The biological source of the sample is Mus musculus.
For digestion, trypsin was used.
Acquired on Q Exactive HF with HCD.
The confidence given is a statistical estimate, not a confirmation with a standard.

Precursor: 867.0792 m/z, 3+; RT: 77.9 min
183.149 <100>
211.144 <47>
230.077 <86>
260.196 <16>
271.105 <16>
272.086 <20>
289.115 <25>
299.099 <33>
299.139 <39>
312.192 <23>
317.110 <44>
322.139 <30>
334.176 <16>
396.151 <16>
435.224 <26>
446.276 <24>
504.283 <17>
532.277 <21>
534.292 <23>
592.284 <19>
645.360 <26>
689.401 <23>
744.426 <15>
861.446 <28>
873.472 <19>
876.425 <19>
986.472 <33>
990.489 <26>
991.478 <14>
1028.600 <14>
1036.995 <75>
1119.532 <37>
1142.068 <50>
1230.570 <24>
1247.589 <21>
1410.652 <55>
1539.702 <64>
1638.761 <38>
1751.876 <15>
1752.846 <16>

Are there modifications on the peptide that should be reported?
The answer is no.

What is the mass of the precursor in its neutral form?
2598.216 Da, where the mass equals 3 times (m/z − 1.00728).

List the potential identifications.
DGGSPITGYLVEYQEEGDKDWIK (almost certain)

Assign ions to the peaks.
183.149 int PI-CO, 211.144 int PI, 230.077 b3, 260.196 y2, 289.115 a4, 299.099 b4-H2O, 312.192 int PIT, 317.110 b4, 322.139 int TGY, 334.176 int GYL, 396.151 b5-H2O, 435.224 int ITGY, 446.276 y3, 532.277 int PITGY, 645.360 int PITGYL, 689.401 y5, 861.446 y7, 876.425 y14++, 986.472 y16++, 990.489 y8, 1036.995 y17++, 1119.532 y9, 1142.068 y19++, 1230.570 y10-NH3, 1247.589 y10, 1410.652 y11, 1539.702 y12, 1638.761 y13

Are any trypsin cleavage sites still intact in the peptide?
Yes, 1; the enzyme did not cut after K19.

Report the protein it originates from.
Titin (Ttn, A2ASS6), residues 19225 to 19247.

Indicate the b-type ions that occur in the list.
b3 and b4.